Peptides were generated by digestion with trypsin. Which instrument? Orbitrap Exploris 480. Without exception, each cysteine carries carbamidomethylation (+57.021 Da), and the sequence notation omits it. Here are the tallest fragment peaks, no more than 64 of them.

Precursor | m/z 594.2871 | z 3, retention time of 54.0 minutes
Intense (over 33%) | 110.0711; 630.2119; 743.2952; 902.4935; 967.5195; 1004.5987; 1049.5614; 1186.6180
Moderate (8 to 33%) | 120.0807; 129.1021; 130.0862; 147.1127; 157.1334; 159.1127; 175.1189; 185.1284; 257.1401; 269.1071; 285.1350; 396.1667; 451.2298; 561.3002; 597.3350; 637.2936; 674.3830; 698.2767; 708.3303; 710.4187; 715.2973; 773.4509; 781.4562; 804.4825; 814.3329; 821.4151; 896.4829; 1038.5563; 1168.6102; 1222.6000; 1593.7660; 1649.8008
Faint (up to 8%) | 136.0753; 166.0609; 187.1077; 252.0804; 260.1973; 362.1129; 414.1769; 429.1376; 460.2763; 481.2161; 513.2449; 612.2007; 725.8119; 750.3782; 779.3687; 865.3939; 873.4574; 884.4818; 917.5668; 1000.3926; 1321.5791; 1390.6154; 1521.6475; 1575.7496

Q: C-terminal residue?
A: Lysine, K.

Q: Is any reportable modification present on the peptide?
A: None to report.

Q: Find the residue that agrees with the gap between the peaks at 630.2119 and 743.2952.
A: The separation is 113.0833, consistent with leucine or isoleucine (L/I) at residue mass 113.0841.

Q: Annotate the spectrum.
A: 110.0711 = H immonium, 967.5195 = y9, 743.2952 = b6, 630.2119 = b5, 896.4829 = y8, 597.3350 = y5, 269.1071 = b2, 1038.5563 = y10, 147.1127 = y1, 129.1021 = y1-H2O, 781.4562 = y7, 710.4187 = y6, 814.3329 = b7, 1649.8008 = y15, 130.0862 = y1-NH3, 715.2973 = a6, 451.2298 = internal ALHE, 460.2763 = y4, 362.1129 = internal CSN, 429.1376 = b3, 612.2007 = b5-H2O, 1000.3926 = b9, 1521.6475 = b14, 1321.5791 = b12, 725.8119 = b13^2, 260.1973 = y2

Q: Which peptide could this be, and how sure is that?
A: MHCSNLAADALHEAIK (confident, 99%)
Another precursor seems to contribute: HFEVLSEVAR (2+), giving 175.1189 = y1, 285.1350 = b2, 414.1769 = b3, 513.2449 = b4, 561.3002 = y5, 674.3830 = y6, 773.4509 = y7, 902.4935 = y8, 1049.5614 = y9